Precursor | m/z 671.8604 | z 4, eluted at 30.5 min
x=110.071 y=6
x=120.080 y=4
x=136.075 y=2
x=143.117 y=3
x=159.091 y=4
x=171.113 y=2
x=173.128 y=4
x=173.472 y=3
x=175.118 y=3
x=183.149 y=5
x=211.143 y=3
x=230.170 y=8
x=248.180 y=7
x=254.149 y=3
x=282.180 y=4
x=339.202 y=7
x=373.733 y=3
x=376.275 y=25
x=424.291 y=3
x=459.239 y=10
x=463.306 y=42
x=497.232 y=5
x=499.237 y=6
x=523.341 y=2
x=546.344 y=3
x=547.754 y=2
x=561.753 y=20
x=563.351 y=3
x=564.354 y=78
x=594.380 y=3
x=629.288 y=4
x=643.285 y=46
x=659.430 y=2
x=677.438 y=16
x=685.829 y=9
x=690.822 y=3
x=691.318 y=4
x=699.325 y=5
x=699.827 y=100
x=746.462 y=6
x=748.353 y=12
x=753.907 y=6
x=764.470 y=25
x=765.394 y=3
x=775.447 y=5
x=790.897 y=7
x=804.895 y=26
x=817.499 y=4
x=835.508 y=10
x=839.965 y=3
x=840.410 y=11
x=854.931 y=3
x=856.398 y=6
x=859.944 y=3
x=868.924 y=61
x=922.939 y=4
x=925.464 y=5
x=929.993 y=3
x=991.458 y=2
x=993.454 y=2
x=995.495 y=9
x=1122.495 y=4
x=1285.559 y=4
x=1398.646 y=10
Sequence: (tmt)-NDPDANHEYLPIAGLASLTSK(tmt) (0.99)
Mods: a TMT 6/10/11-plex tag on the N-terminus and a TMT 6/10/11-plex tag on K21
Elemental formula: C113[13C]8H192N28[15N]2O38
Calculated mass: 2683.4223 Da
Explained intensity: 85%
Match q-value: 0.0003
Protein's organism: Chaetomium thermophilum
Residues the ladder does not order: N1-D2, P3-N6
Peak labels: 110.071 immonium H | 136.075 immonium Y | 143.117 internal GL-28 | 171.113 internal GL | 183.149 internal LP-28 | 211.143 internal LP | 230.170 tag ion | 282.180 internal PIA | 339.202 internal PIAG | 373.733 y5-18^2 | 376.275 y1 | 459.239 b2 | 463.306 y2 | 497.232 b7^2 | 546.344 y3-18 | 561.753 b8^2 | 564.354 y3 | 643.285 b9^2 | 659.430 y4-18 | 677.438 y4 | 690.822 b10-18^2 | 691.318 b10-17^2 | 699.827 b10^2 | 746.462 y5-18 | 748.353 b11^2 | 764.470 y5 | 804.895 b12^2 | 817.499 y6-18 | 835.508 y6 | 840.410 b13^2 | 856.398 b6 | 868.924 b14^2 | 925.464 b15^2 | 993.454 b7 | 995.495 b17-18^2 | 1122.495 b8 | 1285.559 b9 | 1398.646 b10

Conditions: The sample under study is from Thermochaetoides thermophila. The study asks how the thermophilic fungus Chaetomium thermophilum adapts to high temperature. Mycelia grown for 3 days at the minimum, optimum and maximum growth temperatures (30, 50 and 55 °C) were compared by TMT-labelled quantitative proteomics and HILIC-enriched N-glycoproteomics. Proteins were proteolysed with trypsin. Fragmentation was carried out by HCD, with Q Exactive Plus as the instrument.